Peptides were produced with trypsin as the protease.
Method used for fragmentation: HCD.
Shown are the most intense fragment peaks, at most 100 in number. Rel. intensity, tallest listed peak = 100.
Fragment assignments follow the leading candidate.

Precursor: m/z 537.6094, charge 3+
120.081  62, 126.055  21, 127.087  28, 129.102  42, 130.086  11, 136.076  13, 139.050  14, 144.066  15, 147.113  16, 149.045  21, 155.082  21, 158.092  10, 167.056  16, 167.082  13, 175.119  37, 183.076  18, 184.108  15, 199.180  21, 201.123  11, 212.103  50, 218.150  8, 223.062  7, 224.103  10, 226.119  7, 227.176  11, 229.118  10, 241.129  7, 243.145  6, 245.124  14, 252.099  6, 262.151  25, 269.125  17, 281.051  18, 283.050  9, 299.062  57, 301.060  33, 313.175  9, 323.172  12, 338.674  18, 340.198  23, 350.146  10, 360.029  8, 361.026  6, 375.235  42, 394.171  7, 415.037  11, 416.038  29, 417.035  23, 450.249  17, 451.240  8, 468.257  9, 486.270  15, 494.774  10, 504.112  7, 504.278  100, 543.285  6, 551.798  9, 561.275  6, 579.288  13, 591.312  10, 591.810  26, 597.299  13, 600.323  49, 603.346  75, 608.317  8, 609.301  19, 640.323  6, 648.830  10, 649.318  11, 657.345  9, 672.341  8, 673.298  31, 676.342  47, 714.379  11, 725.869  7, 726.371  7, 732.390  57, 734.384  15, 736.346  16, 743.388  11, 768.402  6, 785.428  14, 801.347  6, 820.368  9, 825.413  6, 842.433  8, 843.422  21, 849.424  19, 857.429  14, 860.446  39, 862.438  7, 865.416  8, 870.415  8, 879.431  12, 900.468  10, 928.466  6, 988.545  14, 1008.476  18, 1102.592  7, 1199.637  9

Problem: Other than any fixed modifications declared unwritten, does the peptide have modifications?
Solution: Yes. Mods: acetylation on the N-terminus.

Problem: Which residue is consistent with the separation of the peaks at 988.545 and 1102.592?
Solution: They sit 114.047 apart, and that matches asparagine (N) (residue mass 114.043).

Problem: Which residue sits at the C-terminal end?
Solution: Arginine (R).

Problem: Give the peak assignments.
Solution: y1 +R at 175.119; y2 +S at 262.151; y3 +I at 375.235; y4 +E at 504.278; y5 +V at 603.346; y6 +E at 732.390; y7 +Q at 860.446; y8 +K at 988.545; y8 2+ at 494.774; y9 +N at 1102.592; y9 2+ at 551.798; y10 +P at 1199.637; y10 2+ at 600.323; y11 2+ +N at 657.345; y13 2+ +GP at 734.384; b1 +[Acetyl]-T at 144.066; b8 at 879.431; b9 +E at 1008.476; y1-NH3 at 158.092; y2-NH3 at 245.124; y4-H2O at 486.270; y6-H2O at 714.379; y7-H2O at 842.433; y7-NH3 at 843.422; y9-NH3 2+ at 543.285; y10-H2O 2+ at 591.312; y10-NH3 2+ at 591.810; y11-NH3 2+ at 648.830; y13-NH3 2+ at 725.869; b2-H2O at 183.076; b4-H2O at 394.171; internal GPN at 269.125; internal PNK at 340.198; internal PNKQ at 468.257; internal PNKQE at 597.299; y13-NH3 2+ isotope at 726.371

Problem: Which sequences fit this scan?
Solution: [Acetyl]-TGPNPNKQEVEISR (prob. 0.99)